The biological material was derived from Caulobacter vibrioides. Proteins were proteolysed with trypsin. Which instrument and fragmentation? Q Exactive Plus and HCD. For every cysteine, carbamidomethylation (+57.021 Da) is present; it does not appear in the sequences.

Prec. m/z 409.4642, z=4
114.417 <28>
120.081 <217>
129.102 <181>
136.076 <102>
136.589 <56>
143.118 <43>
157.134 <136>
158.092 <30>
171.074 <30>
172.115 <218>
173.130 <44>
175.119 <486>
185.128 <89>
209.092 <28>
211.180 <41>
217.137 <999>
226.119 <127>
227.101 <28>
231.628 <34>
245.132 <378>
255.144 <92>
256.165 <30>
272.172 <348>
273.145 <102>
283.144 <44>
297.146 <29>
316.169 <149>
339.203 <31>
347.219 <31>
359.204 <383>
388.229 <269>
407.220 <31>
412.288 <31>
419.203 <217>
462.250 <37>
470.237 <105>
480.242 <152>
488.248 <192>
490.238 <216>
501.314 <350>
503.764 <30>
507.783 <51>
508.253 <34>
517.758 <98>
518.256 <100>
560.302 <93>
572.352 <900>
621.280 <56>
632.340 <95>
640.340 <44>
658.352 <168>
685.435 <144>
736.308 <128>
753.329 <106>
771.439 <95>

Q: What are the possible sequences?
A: FRDAMDKLGLESPR
Chance of being right: 0.99
Also possible: nothing close

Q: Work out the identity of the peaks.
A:
| m/z | ion |
|---|---|
| 120.081 | F immonium |
| 136.589 | y2^2+ |
| 158.092 | y1-17 |
| 175.119 | y1 |
| 255.144 | y2-17 |
| 272.172 | y2 |
| 359.204 | y3 |
| 419.203 | b3 |
| 470.237 | y4-18 |
| 480.242 | b8-18^2+ |
| 488.248 | y4 |
| 490.238 | b4 |
| 507.783 | y9^2+ |
| 517.758 | b9^2+ |
| 518.256 | b9^2+ 13C |
| 621.280 | b5 |
| 640.340 | y6-18 |
| 658.352 | y6 |
| 736.308 | b6 |
| 771.439 | y7 |
Looks chimeric with: MLALAAAR (2+), giving b2 245.132, b3 316.169, y4 388.229, y5 501.314, y6 572.352, y7 685.435